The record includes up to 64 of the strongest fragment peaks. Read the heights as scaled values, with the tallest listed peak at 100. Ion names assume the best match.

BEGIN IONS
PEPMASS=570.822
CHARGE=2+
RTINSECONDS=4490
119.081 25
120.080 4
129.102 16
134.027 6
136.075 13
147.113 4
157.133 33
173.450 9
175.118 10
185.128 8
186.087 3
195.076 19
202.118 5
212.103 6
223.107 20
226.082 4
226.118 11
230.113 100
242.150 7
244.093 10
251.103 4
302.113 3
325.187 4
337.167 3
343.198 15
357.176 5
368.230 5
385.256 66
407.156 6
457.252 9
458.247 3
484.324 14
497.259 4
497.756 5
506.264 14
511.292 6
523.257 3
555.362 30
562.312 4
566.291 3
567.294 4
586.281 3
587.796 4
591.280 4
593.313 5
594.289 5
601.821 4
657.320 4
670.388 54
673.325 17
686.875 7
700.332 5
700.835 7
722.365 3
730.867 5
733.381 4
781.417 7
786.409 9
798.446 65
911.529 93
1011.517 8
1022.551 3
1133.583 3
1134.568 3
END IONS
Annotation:
| m/z | ion |
|---|---|
| 175.118 | y1 |
| 385.256 | y3 |
| 484.324 | y4 |
| 555.362 | y5 |
| 670.388 | y6 |
| 798.446 | y7 |
| 911.529 | y8 |
| 230.113 | b2 |
| 343.198 | b3 |
| 586.281 | b5 |
| 657.320 | b6 |
| 368.230 | y3-NH3 |
| 781.417 | y7-NH3 |
| 511.292 | y9-H2O(2+) |
| 212.103 | b2-H2O |
| 325.187 | b3-H2O |
| 202.118 | a2 |
| 562.312 | precursor-NH3(2+) |
| 242.150 | internal-QL |
| 244.093 | internal-QD |
| 357.176 | internal-LQD |
Top hit: TQLQDAVPIR, 0.99
PTMs: none
Elemental formula: C49H85N15O16
Calculated monoisotopic mass: 1139.6299 Da
Explained intensity: 61%
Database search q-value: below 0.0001
Neutral mass: 1139.629 Da
Stretches of unproven order: T1-Q2, P8-I9

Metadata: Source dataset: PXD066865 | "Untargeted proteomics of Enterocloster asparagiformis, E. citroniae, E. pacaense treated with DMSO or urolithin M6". The proteins had been digested by trypsin. Tandem mass spectra were obtained on Orbitrap Fusion.